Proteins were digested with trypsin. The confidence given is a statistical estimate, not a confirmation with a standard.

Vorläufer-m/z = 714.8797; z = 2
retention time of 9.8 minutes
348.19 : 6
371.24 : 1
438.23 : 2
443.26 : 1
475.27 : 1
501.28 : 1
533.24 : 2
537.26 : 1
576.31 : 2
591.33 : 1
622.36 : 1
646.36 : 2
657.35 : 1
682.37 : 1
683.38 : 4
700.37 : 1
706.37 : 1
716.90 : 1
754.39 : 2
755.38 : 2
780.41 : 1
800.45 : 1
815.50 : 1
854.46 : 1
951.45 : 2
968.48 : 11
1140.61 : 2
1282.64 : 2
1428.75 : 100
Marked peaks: [(348.19, "y(4)"), (443.26, "y(5)-H2O"), (591.33, "b(5)"), (657.35, "y(7)-H2O"), (706.37, "precursor-NH3^2"), (754.39, "b(6)"), (951.45, "b(8)-NH3"), (968.48, "b(8)"), (1282.64, "b(12)"), (1428.75, "precursor")]
Interpretation: RSALYYVDLSGGK
Reliability: fairly high, 90%
Next best: none
Modified residues: none
Theoretical neutral mass: 1427.7409 Da
Precursor error: +2.8 ppm
Intensity explained: 81%
Backbone bonds with an ion: 5 of 12
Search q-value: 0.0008
Residues the ladder does not order: R1-Y5, V7-D8, S10-G12